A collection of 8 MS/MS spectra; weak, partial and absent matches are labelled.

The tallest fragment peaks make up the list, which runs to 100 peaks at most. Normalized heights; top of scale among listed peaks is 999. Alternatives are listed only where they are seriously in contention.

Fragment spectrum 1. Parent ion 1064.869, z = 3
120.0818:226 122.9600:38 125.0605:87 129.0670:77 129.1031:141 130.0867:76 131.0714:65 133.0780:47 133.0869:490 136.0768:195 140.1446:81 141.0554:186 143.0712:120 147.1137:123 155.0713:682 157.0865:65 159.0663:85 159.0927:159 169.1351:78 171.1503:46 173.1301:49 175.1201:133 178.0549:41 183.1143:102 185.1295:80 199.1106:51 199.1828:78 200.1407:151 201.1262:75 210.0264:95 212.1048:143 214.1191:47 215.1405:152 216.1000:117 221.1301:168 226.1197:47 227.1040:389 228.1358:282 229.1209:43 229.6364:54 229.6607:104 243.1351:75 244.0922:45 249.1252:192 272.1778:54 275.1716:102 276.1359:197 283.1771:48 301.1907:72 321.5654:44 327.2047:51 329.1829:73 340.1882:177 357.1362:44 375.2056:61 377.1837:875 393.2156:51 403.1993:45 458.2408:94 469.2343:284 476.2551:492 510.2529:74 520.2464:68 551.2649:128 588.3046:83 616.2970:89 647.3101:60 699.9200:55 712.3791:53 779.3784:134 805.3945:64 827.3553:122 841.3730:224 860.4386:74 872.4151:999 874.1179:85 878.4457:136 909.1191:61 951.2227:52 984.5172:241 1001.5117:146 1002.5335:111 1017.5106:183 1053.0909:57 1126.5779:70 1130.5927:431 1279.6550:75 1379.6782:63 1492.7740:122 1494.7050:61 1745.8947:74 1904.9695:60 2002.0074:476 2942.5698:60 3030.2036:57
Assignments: 120.0818 = F immonium, 129.1031 = y1-H2O, 130.0867 = y1-NH3, 147.1137 = y1, 221.1301 = a2, 249.1252 = b2, 275.1716 = y2, 327.2047 = internal-QVV, 340.1882 = internal-PEI, 375.2056 = internal-FQV, 377.1837 = b3, 458.2408 = b4-H2O, 469.2343 = internal-PEIE, 476.2551 = b4, 647.3101 = y5, 872.4151 = y7, 1001.5117 = y17 2+, 1379.6782 = y11, 1492.7740 = y12, 1904.9695 = y16, 2002.0074 = y17
Proposed sequence: TFQVVPEIEFPPSLDLHQEIPQQEDQK via the M+1 peak
How sure: strong, 90%
Alternative assignments: n/a
From protein: Phosphatase and actin regulator 4 (PHACTR4, Q8IZ21) | Taxon: Homo sapiens

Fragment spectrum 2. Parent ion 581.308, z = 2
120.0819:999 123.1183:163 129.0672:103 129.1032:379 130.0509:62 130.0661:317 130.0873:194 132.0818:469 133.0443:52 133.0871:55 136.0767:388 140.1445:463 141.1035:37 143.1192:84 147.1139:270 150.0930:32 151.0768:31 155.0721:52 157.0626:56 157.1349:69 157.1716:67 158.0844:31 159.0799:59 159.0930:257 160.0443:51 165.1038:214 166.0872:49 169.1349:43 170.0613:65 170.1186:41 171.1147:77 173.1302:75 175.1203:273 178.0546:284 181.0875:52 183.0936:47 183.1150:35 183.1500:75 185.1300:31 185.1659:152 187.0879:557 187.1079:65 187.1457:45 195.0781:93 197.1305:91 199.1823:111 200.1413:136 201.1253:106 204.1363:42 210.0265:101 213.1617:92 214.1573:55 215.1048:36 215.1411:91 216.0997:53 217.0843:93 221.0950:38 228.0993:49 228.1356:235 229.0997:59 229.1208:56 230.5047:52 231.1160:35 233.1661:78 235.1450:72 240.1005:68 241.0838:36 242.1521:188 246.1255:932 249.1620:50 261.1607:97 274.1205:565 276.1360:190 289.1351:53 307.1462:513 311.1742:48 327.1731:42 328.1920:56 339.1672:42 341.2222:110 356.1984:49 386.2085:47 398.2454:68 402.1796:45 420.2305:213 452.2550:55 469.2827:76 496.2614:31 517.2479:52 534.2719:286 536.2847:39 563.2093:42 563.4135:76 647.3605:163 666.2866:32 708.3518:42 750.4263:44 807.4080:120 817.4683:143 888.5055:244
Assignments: 129.1032 = y1-H2O, 130.0873 = y1-NH3, 133.0443 = C(cam) immonium, 147.1139 = y1, 159.0930 = W immonium, 242.1521 = internal-AGI, 246.1255 = a2, 274.1205 = b2, 289.1351 = y2-H2O, 307.1462 = y2, 341.2222 = internal-IIN, 398.2454 = internal-GIIN, 402.1796 = b4, 420.2305 = y3, 517.2479 = y4-NH3, 534.2719 = y4, 647.3605 = y5, 817.4683 = y7, 888.5055 = y8
Proposed sequence: SWAGIINLC[Carbamidomethyl]K
How sure: very strong, 99%
Alternative assignments: n/a
From protein: Rapamycin-insensitive companion of mTOR (RICTOR, Q6R327) | Taxon: Homo sapiens

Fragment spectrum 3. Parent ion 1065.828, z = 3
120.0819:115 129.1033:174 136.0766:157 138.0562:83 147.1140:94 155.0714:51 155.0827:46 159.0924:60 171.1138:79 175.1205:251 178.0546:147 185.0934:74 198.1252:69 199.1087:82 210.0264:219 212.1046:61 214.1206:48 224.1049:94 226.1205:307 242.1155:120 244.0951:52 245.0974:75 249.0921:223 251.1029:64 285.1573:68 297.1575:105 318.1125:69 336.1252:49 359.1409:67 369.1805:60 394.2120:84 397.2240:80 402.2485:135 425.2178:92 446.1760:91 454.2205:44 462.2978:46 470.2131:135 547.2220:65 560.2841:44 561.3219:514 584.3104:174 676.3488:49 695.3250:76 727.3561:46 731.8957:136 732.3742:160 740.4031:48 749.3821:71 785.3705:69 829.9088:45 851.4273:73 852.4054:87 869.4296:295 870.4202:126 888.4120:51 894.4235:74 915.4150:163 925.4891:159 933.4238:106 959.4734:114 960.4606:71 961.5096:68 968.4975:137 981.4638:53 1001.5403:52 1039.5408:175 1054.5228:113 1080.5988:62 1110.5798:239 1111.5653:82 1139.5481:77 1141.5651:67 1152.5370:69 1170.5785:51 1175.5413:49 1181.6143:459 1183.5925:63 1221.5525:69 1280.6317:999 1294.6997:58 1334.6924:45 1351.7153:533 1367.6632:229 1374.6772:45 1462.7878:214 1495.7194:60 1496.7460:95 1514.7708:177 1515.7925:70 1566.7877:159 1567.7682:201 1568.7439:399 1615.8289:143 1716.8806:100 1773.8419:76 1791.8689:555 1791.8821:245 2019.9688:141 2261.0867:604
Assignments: 129.1033 = y1-H2O, 147.1140 = y1, 159.0924 = W immonium, 171.1138 = a2, 199.1087 = b2, 224.1049 = internal-PGS-H2O, 226.1205 = internal-PAG, 242.1155 = internal-PGS, 244.0951 = internal-AGD, 297.1575 = internal-PQA, 359.1409 = internal-PM[Oxidation]N, 397.2240 = internal-WLP, 425.2178 = internal-PQAQ, 446.1760 = internal-PM[Oxidation]NS, 470.2131 = internal-PGSPM, 547.2220 = b5, 584.3104 = y6, 740.4031 = y7, 851.4273 = y8-NH3, 915.4150 = b8-H2O, 925.4891 = y9, 933.4238 = b8, 1054.5228 = y10, 1183.5925 = y11, 1280.6317 = y12, 1367.6632 = y13, 1495.7194 = y14, 1566.7877 = y15, 1773.8419 = y17-H2O, 1791.8689 = y17, 2019.9688 = y19, 2261.0867 = y22
Proposed sequence: TPM[Oxidation]NSSWLPGSPMPQAQSPEEGQRPPAGDK via the M+2 peak
How sure: strong, 90%
Alternative assignments: n/a
From protein: PH and SEC7 domain-containing protein 4 (PSD4, Q8NDX1) | Taxon: Homo sapiens

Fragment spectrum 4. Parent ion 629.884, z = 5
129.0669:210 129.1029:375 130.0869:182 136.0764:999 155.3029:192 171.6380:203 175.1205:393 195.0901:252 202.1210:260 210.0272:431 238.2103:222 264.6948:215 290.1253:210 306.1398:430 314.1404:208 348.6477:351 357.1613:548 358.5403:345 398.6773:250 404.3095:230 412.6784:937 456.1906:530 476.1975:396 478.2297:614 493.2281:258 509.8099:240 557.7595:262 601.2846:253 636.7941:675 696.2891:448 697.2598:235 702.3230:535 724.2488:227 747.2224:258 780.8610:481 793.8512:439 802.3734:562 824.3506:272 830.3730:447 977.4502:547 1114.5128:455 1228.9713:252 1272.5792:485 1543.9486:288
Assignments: 136.0764 = Y immonium, 175.1205 = y1, 195.0901 = b2, 314.1404 = b3-H2O, 348.6477 = b7 2+, 412.6784 = b8 2+, 456.1906 = b9 2+, 478.2297 = y4, 557.7595 = y9 2+, 636.7941 = y11 2+, 696.2891 = b7, 702.3230 = y6, 824.3506 = b8, 830.3730 = y7, 977.4502 = y8, 1114.5128 = y9, 1272.5792 = y11
Proposed sequence: HGHSGYGQSTQ[Deamidated]TGSRSSRASHFQSHSSER via the M+1 peak
How sure: moderate, 65%
Alternative assignments: HGHSGYGQSTQTGSRSSRASHFQSHSSER via the M+2 peak (very weak, 25%)
From protein: Filaggrin-2 (FLG2, Q5D862) | Taxon: Homo sapiens

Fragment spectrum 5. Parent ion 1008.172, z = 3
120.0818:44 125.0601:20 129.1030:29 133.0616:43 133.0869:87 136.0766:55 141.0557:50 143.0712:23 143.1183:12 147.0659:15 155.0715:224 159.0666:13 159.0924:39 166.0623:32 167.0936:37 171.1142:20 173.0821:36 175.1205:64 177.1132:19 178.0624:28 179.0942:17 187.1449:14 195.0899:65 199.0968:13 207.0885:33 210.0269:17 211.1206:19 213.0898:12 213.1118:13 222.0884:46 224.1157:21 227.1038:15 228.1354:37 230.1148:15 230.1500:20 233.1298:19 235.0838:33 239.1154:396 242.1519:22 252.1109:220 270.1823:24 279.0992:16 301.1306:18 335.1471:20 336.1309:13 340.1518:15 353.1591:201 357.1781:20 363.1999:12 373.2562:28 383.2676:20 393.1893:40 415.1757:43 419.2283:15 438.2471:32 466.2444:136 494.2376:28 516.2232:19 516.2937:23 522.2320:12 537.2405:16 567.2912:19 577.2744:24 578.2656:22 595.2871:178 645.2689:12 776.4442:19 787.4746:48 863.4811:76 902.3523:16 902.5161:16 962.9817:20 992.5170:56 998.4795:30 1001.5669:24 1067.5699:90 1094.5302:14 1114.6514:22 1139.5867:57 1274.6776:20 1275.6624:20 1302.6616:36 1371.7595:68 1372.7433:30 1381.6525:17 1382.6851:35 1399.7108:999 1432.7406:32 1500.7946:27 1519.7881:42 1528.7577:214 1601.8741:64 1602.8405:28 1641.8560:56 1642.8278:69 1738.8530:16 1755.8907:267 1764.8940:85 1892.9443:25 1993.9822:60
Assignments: 120.0818 = F immonium, 136.0766 = Y immonium, 175.1205 = y1, 242.1519 = b2, 335.1471 = internal-THN-H2O, 353.1591 = internal-THN, 357.1781 = internal-NLE, 466.2444 = internal-THNL, 494.2376 = internal-HNLE, 516.2937 = y4, 537.2405 = internal-EPYF, 776.4442 = y6, 863.4811 = y7, 992.5170 = y8, 1139.5867 = y9, 1302.6616 = y10, 1382.6851 = y11-NH3, 1399.7108 = y11, 1528.7577 = y12, 1641.8560 = y13, 1738.8530 = y14-NH3, 1755.8907 = y14, 1892.9443 = y15, 1993.9822 = y16
Proposed sequence: LQQVDTSTRTHNLEPYFESFINNLR
How sure: very strong, 99%
Alternative assignments: n/a
From protein: Keratin, type II cytoskeletal 1 (KRT1, P04264) | Taxon: Homo sapiens | Peptide ends: one end was not made by the enzyme

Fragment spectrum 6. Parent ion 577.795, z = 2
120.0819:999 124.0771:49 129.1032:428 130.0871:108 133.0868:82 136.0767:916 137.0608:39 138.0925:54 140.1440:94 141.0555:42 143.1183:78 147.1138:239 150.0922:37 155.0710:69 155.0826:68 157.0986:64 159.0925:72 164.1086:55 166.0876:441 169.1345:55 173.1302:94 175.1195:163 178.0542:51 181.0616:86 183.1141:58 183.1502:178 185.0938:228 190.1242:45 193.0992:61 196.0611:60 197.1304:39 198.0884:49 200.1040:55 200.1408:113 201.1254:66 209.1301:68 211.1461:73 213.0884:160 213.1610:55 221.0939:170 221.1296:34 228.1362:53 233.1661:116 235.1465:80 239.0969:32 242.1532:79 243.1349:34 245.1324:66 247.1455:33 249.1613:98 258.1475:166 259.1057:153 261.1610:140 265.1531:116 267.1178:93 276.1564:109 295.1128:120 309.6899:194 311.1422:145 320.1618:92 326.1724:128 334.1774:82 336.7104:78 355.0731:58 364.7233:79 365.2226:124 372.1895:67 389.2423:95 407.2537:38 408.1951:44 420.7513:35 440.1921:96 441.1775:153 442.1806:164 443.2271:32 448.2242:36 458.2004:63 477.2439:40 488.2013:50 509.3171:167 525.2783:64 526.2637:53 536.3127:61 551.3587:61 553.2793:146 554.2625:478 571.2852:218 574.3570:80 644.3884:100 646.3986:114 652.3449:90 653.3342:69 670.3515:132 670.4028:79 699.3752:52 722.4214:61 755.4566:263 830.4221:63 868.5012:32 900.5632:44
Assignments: 120.0819 = F immonium, 136.0767 = Y immonium, 166.0876 = y1, 200.1040 = b2, 247.1455 = y2-H2O, 259.1057 = internal-SGN, 265.1531 = y2, 320.1618 = internal-VYG, 372.1895 = internal-SGNI, 440.1921 = b5-H2O, 441.1775 = b5-NH3, 458.2004 = b5, 553.2793 = b6-H2O, 554.2625 = b6-NH3, 571.2852 = b6, 652.3449 = b7-H2O, 653.3342 = b7-NH3, 670.3515 = b7
Proposed sequence: QASGNIVYGVF
How sure: very strong, 99%
Alternative assignments: n/a
From protein: Gamma-interferon-inducible protein 16 (IFI16, Q16666) | Taxon: Homo sapiens | Peptide ends: one end was not made by the enzyme

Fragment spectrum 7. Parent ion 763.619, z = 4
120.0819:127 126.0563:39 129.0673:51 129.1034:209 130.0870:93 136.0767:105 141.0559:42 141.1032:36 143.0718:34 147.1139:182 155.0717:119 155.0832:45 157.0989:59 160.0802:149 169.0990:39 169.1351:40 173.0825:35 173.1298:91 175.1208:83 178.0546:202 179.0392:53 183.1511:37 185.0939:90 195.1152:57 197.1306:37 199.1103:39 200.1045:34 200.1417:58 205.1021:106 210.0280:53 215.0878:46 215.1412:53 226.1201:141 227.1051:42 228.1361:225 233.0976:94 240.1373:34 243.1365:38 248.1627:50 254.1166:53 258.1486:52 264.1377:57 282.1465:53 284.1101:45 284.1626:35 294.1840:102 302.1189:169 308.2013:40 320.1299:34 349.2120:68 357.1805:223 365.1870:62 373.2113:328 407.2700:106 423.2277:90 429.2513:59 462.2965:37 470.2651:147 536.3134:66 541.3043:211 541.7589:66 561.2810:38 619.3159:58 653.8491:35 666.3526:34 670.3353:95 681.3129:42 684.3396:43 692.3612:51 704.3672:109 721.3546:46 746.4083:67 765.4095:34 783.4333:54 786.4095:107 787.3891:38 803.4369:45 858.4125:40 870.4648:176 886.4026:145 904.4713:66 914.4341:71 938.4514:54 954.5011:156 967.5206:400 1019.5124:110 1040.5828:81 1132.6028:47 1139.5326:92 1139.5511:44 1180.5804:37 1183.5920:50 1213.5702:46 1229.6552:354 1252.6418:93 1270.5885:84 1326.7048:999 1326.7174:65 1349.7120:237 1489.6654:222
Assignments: 120.0819 = F immonium, 129.1034 = y1-H2O, 130.0870 = y1-NH3, 147.1139 = y1, 205.1021 = a2, 215.0878 = b2-H2O, 226.1201 = internal-GPA, 233.0976 = b2, 240.1373 = internal-SIG-H2O, 248.1627 = y2, 258.1486 = internal-SIG, 264.1377 = internal-PPS-H2O, 282.1465 = internal-PPS, 302.1189 = b3-H2O, 320.1299 = b3, 349.2120 = y3, 462.2965 = y4, 561.2810 = internal-PHTPQ, 619.3159 = internal-PSSSFL, 666.3526 = y13-H2O 2+, 783.4333 = y7, 870.4648 = y8, 967.5206 = y9, 1252.6418 = y12, 1349.7120 = y13
Proposed sequence: MTSIGPAESHPHTPQMPPSTPSSSFLTTK
How sure: strong, 90%
Alternative assignments: n/a
From protein: Gamma-interferon-inducible protein 16 (IFI16, Q16666) | Taxon: Homo sapiens | Peptide ends: one end was not made by the enzyme

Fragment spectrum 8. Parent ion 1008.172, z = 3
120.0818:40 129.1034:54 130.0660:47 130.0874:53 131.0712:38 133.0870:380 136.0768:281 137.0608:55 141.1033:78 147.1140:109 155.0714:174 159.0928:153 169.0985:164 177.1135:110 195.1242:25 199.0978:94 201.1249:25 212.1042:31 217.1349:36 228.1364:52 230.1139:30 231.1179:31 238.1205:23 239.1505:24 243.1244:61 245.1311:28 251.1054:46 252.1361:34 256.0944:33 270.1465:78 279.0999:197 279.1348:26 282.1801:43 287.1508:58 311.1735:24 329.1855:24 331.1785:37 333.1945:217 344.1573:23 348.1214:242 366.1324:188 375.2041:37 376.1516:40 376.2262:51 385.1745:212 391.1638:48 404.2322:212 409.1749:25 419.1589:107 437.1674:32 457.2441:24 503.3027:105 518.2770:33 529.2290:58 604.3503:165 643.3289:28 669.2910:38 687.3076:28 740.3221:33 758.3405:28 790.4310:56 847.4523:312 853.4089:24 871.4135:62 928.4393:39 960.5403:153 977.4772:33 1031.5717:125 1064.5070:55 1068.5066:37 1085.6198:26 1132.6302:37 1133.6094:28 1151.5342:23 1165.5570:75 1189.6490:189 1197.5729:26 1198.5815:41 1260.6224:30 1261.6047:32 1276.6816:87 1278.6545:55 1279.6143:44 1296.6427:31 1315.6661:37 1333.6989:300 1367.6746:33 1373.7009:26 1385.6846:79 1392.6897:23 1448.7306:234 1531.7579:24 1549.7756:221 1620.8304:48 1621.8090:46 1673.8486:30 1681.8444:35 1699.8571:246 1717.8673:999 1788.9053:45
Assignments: 129.1034 = y1-H2O, 130.0874 = y1-NH3, 136.0768 = Y immonium, 147.1140 = y1, 159.0928 = W immonium, 333.1945 = y2, 404.2322 = y3, 518.2770 = y4, 977.4772 = y9, 1064.5070 = y10, 1165.5570 = y11, 1260.6224 = y12-H2O, 1261.6047 = y12-NH3, 1788.9053 = y16-H2O
Proposed sequence: GQYVGGAEARINTQWLLTSGTTEANAWK
How sure: strong, 90%
Alternative assignments: n/a
From protein: Streptavidin (P22629) | Taxon: Streptomyces avidinii | Peptide ends: one end was not made by the enzyme

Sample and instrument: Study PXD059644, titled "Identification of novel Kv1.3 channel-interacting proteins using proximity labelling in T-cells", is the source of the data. Sample: Homo sapiens. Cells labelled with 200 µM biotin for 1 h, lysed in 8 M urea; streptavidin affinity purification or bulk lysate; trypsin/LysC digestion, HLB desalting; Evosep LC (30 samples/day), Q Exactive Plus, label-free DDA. The sample was digested using trypsin. The peak lists were processed by MaxQuant, which moves fragments of known charge to their 1+ m/z.